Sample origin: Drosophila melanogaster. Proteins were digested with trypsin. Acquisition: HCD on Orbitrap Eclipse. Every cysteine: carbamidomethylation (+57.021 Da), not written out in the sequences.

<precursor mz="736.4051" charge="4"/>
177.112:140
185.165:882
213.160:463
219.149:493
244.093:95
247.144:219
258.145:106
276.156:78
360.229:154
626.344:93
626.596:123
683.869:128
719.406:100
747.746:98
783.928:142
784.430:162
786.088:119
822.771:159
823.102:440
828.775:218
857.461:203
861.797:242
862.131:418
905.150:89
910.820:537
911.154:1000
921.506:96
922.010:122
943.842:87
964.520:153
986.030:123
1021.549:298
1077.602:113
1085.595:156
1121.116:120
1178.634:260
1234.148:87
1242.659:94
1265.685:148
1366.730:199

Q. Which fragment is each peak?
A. a2 185.165, b2 213.160, int VF-CO 219.149, int QD 244.093, int VF 247.144, y2-H2O 258.145, y2 276.156, b3 360.229, y11 2+ 683.869, y19 3+ 747.746, y13 2+ 783.928, y6-NH3 784.430, y20 3+ 786.088, y21 3+ 828.775, y14 2+ 857.461, y22 3+ 861.797, y22 3+ iso1 862.131, y23 3+ 910.820, y23 3+ iso1 911.154, y15 2+ 921.506, y15 2+ iso1 922.010, y24 3+ 943.842, y7 964.520, y16 2+ 986.030, y17 2+ 1021.549, y8 1077.602, y18 2+ 1085.595, y19 2+ 1121.116, y21-NH3 2+ 1234.148, y21 2+ 1242.659, y10 1265.685, y11 1366.730

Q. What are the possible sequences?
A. {"LVFVQDAKAEKFSLTSTLYRQQLEK": "99%"}

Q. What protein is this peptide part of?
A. Fatty acid synthase (FASN1, B7Z001), residues 1503 to 1527; the same sequence is also encoded elsewhere (other genes: 1).

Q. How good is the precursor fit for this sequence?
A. The computed m/z is 736.4051; the error is therefore 0.0 ppm.

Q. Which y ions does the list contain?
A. y2, y7, y8, y10, y11, y13, y14, y15, y16, y17, y18, y19, y20, y21, y22, y23 and y24.